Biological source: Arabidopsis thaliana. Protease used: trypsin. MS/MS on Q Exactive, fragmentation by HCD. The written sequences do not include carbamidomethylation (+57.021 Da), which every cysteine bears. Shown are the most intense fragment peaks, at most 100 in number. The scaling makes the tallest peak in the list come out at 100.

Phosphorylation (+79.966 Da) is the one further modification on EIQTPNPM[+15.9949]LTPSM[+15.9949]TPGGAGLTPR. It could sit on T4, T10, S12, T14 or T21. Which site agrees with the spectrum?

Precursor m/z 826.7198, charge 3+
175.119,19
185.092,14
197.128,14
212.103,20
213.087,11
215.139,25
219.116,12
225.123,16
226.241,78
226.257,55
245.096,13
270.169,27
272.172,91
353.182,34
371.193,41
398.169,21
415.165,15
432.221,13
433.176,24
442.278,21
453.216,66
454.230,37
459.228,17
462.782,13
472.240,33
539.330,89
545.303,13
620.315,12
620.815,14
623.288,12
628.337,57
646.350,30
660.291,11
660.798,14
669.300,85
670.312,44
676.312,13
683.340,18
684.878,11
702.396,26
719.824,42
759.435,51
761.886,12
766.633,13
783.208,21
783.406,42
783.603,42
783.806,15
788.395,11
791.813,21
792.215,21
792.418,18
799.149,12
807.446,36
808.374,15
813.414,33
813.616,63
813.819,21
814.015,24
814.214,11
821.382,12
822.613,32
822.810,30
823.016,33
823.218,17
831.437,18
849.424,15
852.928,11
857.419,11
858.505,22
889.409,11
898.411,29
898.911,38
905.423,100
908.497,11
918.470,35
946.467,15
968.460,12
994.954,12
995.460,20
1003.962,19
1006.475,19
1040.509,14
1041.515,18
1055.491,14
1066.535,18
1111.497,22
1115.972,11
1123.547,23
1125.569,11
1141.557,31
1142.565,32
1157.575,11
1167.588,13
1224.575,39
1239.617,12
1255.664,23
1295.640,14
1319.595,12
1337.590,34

Localization to T21 is in line with y9++ at 453.216, y8 at 808.374 and y9 at 905.423; localization to T14 is not. On the basis of y9++ at 453.216, y9 at 905.423 and y10 at 1006.475, the site that fits is T21, not S12. A modification at T21 accounts for y9++ at 453.216, y13++ at 669.300 and y9 at 905.423, whereas one at T10 does not. The modified site is T21, giving EIQTPNPM[+15.9949]LTPSM[+15.9949]TPGGAGLT[+79.9663]PR.

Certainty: confident
Ions assigned: y1 at 175.119, y2 at 272.172, y5 at 623.288, y8 at 808.374, y9 at 905.423, y9++ at 453.216, y10 at 1006.475, y13 at 1337.590, y13++ at 669.300, y14++ at 719.824, y17++ at 898.411, y19++ at 1003.962, b3 at 371.193, b4 at 472.240, b6 at 683.340, b9 at 1040.509, b10 at 1141.557, y6-H2O at 676.312, y9-H3PO4 at 807.446, y10-H3PO4 at 908.497, y12-H3PO4 at 1142.565, y13-H3PO4 at 1239.617, y13-H2O at 1319.595, y13-H3PO4++ at 620.315, y13-H2O++ at 660.291, y17-H3PO4++ at 849.424, y17-H2O++ at 889.409, y19-H2O++ at 994.954, b2-H2O at 225.123, b3-H2O at 353.182, b4-H2O at 454.230, b10-H2O at 1123.547, a2 at 215.139, PGG internal at 212.103, TPSM[+15.9949] internal at 433.176, PM[+15.9949]LT internal at 459.228, y13-H3PO4++ isotope at 620.815, y13-H2O++ isotope at 660.798, y17++ isotope at 898.911, y19-H2O++ isotope at 995.460, b9 isotope at 1041.515